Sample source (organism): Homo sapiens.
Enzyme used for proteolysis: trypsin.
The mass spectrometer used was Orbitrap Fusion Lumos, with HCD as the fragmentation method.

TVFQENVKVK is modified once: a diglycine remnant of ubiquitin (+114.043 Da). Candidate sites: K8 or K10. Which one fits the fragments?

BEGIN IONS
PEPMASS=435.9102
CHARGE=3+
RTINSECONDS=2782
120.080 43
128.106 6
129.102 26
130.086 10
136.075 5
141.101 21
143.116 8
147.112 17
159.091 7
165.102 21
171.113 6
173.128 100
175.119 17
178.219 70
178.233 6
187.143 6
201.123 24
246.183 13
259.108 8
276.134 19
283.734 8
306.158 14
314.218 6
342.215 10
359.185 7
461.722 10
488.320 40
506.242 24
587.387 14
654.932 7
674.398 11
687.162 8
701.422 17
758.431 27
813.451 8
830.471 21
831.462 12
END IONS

Compatible with y1 at 147.112 and y2 at 246.183: K8. Not compatible: K10. The modified residue is K8: TVFQENVK[GG]VK.

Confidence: 99%
Explained peaks:
y1 147.112
y2 246.183
y3 488.320
y4 587.387
y5 701.422
y6 830.471
b2 201.123
y1-H2O 129.102
y1-NH3 130.086
y6-NH3 813.451
a2 173.128
int(FQ) 276.134
int(VK[GG]-CO) 314.218
int(VK[GG]) 342.215
Imm-F 120.080